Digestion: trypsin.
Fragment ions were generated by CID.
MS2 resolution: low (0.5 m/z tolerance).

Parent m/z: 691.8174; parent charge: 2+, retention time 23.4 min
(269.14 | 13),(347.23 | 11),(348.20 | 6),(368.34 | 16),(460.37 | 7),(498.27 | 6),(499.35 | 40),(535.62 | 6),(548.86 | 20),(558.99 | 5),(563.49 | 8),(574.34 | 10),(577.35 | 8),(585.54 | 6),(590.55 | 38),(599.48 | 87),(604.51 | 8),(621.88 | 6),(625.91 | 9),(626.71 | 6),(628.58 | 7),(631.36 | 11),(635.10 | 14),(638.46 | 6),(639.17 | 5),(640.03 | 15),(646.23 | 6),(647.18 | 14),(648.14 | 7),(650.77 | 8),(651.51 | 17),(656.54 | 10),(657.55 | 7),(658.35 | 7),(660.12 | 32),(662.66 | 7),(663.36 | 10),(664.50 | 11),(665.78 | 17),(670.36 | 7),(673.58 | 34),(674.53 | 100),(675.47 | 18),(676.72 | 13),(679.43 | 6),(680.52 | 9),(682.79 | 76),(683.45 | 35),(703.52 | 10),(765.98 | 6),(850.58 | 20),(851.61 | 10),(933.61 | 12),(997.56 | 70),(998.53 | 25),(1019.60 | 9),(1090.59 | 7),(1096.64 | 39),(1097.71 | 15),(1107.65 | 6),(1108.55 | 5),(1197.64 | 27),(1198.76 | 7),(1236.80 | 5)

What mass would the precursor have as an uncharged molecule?
First m/z − 1.00728, then × 2: 1381.620 Da.

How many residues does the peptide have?
Its length is 12 residues.

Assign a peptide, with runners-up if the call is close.
1. NATVM(+15.99)M(+15.99)ENLAEK: almost certain

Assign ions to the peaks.
y3 347.23; y4 460.37; y5 574.34; y6 703.52; y7 850.58; y8 997.56; y8^2 499.35; y9 1096.64; y9^2 548.86; y10 1197.64; y10^2 599.48; y11^2 635.10; b6 680.52; b10 1107.65; b11 1236.80; y10-H2O^2 590.55; y11-H2O^2 625.91; b3-H2O 269.14; b4-H2O 368.34; b6-NH3 663.36; b9-NH3 1019.60; b10-NH3 1090.59; precursor-H2O^2 682.79; y7+i 851.61; y8+i 998.53; y9+i 1097.71; b10+i 1108.55; y10+i 1198.76

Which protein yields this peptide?
Phosphate:Na+ symporter (SAMN02745229_03229, A0A1M6BVN1, Butyrivibrio fibrisolvens), residues 362 to 373.

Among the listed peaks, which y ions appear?
y3, y4, y5, y6, y7, y8, y9, y10 and y11.

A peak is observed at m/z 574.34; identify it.
m/z 574.34: y5, the last 5 residues (NLAEK), charge 1+.